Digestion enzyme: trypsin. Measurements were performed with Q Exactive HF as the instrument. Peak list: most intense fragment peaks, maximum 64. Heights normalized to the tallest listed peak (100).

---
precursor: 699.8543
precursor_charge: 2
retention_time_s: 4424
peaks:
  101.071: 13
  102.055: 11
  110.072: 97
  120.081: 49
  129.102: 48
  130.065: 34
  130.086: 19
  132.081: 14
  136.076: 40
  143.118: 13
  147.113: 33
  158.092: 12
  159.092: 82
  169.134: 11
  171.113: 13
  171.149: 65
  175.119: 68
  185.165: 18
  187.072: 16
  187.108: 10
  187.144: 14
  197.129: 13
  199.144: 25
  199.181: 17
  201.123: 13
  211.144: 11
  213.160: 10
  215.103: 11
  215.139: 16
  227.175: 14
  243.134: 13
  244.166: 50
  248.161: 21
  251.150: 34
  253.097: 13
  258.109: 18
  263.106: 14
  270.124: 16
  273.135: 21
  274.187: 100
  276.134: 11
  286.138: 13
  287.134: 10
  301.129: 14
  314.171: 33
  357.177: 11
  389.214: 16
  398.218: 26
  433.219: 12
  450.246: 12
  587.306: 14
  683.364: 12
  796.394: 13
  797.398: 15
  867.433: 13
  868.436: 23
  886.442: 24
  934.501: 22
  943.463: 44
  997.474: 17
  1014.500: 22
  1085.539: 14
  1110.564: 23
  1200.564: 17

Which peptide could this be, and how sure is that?
VVN[+0.9840]AAGPWVDDVR
Certainty: high, 99%

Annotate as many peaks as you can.
158.092 = y1-NH3+ | 159.092 = imm. W | 171.149 = a2+ | 175.119 = y1+ | 199.144 = b2+ | 258.109 = int N[+0.9840]AA | 274.187 = y2+ | 286.138 = int VN[+0.9840]A | 314.171 = b3+ | 357.177 = int VN[+0.9840]AA | 389.214 = y3+ | 796.394 = b8+ | 868.436 = y7-H2O+ | 886.442 = y7+ | 943.463 = y8+ | 997.474 = y9-NH3+ | 1014.500 = y9+ | 1085.539 = y10+ | 1200.564 = y11+